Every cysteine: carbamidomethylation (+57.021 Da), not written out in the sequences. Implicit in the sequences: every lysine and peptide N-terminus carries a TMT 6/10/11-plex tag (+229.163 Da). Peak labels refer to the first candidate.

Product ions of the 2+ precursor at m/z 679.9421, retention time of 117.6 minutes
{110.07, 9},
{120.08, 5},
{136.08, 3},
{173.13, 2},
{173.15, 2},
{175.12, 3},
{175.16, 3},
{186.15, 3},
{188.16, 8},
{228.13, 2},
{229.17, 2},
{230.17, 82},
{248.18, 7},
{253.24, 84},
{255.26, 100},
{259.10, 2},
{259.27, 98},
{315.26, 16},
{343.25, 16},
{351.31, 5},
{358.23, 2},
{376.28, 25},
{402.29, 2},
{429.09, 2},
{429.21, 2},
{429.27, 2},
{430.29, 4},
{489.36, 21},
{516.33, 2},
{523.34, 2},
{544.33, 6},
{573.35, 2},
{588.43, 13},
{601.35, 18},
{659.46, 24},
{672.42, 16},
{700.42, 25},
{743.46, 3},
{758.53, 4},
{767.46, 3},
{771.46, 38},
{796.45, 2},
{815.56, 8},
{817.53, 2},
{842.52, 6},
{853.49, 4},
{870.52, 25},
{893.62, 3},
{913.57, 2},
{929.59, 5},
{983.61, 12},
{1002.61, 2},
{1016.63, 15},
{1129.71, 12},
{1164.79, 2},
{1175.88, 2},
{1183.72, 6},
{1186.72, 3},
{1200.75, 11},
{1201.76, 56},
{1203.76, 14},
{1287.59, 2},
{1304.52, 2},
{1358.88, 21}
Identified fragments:
- 228.13: internal GVA
- 230.17: whole tag
- 259.10: internal SNG
- 315.26: a1
- 343.25: b1
- 376.28: y1
- 402.29: a2
- 430.29: b2
- 489.36: y2
- 516.33: a3
- 544.33: b3
- 573.35: a4
- 588.43: y3
- 601.35: b4
- 659.46: y4
- 672.42: a5
- 700.42: b5
- 743.46: a6
- 758.53: y5
- 771.46: b6
- 815.56: y6
- 842.52: a7
- 853.49: b7-17
- 870.52: b7
- 929.59: y7
- 983.61: b8
- 1016.63: y8
- 1358.88: parent
Best candidate: LSNGVAVLK
Estimated confidence: 99%
Lower-ranked matches: none
Mass error: -0.2 ppm; Matched intensity: 47%; Cleavages seen: 8 of 8; Protein: Chaperonin GroEL (MGAL_10B065034, A0A8B6GSX9); Taxon: Mytilus galloprovincialis; Precursor neutral mass: 1357.870 Da; Residues whose order the peaks leave open: none

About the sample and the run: The sample originates from Mytilus galloprovincialis. Peptides were produced with trypsin as the protease. Data were collected on LTQ Orbitrap Elite.